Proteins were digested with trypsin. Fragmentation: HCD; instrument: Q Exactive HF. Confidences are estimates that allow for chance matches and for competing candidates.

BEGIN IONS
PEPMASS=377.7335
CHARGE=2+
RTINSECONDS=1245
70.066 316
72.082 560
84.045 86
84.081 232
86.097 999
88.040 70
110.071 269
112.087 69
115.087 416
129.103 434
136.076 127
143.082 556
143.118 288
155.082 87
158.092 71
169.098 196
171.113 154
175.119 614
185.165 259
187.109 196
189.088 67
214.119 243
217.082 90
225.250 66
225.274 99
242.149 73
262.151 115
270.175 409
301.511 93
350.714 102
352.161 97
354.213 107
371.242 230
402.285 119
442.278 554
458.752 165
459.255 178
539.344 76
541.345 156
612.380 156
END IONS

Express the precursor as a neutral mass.
753.452 Da, which is the difference m/z − 1.00728 multiplied by 2.

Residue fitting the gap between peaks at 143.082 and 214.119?
Gap 71.037: alanine (A), residue mass 71.037.

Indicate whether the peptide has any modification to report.
No modification to report.

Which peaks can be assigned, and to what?
70.07 = Imm-P, 72.08 = Imm-V, 86.10 = Imm-L/I, 112.09 = Imm-R-NH3, 115.09 = a2, 143.08 = b2, 143.12 = internal-AV-CO, 155.08 = internal-PG, 158.09 = y1-NH3, 171.11 = internal-AV, 175.12 = y1, 214.12 = b3, 242.15 = internal-AAV, 442.28 = y4, 541.35 = y5, 612.38 = y6

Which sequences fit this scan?
AAAVPGLR (prob. 90%)

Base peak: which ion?
You are looking at Imm-L/I at m/z 86.097, which corresponds to the immonium ion of leucine or isoleucine.

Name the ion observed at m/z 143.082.
m/z 143.082 is b2: the first 2 residues (AA), charge 1+.